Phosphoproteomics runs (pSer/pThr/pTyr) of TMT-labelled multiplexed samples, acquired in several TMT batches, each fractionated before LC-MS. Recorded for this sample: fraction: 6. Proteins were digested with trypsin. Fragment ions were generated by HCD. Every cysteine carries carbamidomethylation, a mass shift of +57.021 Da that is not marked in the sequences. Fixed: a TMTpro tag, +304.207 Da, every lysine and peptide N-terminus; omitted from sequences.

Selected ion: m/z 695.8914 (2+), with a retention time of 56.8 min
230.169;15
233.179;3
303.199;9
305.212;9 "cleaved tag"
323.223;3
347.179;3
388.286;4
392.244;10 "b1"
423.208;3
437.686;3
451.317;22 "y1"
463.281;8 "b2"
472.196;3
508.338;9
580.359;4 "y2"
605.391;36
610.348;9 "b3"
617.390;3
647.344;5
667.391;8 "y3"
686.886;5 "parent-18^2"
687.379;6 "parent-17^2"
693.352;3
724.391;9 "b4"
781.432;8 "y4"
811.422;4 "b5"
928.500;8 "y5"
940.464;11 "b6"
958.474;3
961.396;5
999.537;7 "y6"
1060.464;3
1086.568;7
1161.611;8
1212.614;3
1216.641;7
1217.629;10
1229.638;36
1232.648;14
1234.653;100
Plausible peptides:
1. SAFNSEK 99%
Modified residues: only the fixed ones
Molecular formula: C49[13C]14H101N11[15N]4O19
Calculated monoisotopic mass: 1389.7749 Da
Mass error: -4.8 ppm
Bond coverage: 6 of 6
Observed mass: 1389.768 Da
Cleavage: one end was not made by the enzyme